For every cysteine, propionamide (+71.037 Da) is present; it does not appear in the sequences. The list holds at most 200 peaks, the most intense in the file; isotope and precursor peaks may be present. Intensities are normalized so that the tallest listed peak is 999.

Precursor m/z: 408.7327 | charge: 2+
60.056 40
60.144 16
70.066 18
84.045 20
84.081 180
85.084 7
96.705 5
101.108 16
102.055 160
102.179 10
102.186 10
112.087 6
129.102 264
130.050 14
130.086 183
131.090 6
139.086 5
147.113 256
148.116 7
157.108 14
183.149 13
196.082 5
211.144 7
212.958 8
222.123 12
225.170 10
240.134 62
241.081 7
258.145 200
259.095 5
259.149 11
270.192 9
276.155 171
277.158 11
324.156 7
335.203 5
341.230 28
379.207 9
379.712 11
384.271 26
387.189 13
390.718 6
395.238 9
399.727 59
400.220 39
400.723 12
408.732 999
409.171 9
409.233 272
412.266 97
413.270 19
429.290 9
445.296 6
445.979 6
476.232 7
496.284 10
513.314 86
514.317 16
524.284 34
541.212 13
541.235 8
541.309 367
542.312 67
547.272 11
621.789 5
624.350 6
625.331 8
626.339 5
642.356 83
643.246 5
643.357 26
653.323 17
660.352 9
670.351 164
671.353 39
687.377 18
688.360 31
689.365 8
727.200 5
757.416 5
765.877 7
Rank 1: RLAAEEK
Reliability: 99%
PTMs: none | Molecular formula: C34H61N11O12 | Theoretical neutral mass: 815.4501 Da | Mass error: +0.9 ppm | Backbone bonds with an ion: 6 of 6 | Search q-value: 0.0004 | Order not fixed by the main ion series: none
Matched peaks: 408.732 (precursor++), 541.309 (b5), 409.233 (precursor++ 13C), 129.102 (y1-H2O), 147.113 (y1), 258.145 (y2-H2O), 130.086 (y1-NH3), 84.081 (imm K-NH3), 276.155 (y2), 670.351 (b6), 102.055 (imm E), 412.266 (b4), 513.314 (a5), 642.356 (a6), 542.312 (b5 13C), 399.727 (precursor-H2O++), 671.353 (b6 13C), 400.220 (precursor-NH3++), 524.284 (b5-NH3), 341.230 (b3), 643.357 (a6 13C), 384.271 (a4), 84.045 (imm E-H2O), 413.270 (b4 13C), 653.323 (b6-NH3), 101.108 (imm K), 514.317 (a5 13C), 387.189 (y3-H2O), 400.723 (precursor-NH3++ 13C), 277.158 (y2 13C), 547.272 (y5), 259.149 (y2-H2O 13C), 395.238 (b4-NH3), 270.192 (b2), 660.352 (y6), 148.116 (y1 13C), 241.081 (int(EE-H2O)), 85.084 (imm K-NH3 13C), 476.232 (y4), 131.090 (y1-NH3 13C), 112.087 (imm R-NH3), 259.095 (int(EE))

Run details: Source organism: Bos taurus. Recorded for this sample: strain: German Holstein; material: kidney cortex and medulla; medium: total mixed ration, 15% crude protein. The protein sample was treated with trypsin for digestion. Run on Q Exactive HF.